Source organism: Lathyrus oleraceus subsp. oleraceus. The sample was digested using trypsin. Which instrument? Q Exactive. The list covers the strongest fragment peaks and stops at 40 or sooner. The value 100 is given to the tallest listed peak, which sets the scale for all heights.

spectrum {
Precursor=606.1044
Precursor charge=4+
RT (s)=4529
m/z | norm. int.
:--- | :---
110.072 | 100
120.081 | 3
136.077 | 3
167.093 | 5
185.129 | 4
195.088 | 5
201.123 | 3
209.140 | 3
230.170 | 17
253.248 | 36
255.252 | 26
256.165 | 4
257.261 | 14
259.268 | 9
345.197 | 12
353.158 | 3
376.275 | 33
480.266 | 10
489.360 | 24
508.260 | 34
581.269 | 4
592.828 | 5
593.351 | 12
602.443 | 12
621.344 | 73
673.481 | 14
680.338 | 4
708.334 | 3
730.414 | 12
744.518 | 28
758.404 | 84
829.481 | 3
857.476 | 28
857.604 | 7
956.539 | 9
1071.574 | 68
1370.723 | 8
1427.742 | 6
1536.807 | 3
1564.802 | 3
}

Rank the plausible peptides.
[TMT6plex]-DYIHVVDLADGHIAALLK[TMT6plex]
P(correct): 99%

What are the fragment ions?
y1 376.275; y2 489.360; y3 602.443; y4 673.481; y5 744.518; y6 857.604; b1 345.197; b2 508.260; b3 621.344; b4 758.404; b5 857.476; b6 956.539; b7 1071.574; b8++ 592.828; b10 1370.723; b11 1427.742; b12 1564.802; a2 480.266; a3 593.351; a4 730.414; a5 829.481; a12 1536.807; int GH-CO 167.093; int LA 185.129; int GH 195.088; int IAA 256.165; H immonium 110.072; Y immonium 136.077; intact tag 230.170

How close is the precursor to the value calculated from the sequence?
We calculate m/z 606.1031, so the error is +2.1 ppm.

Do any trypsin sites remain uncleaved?
None present.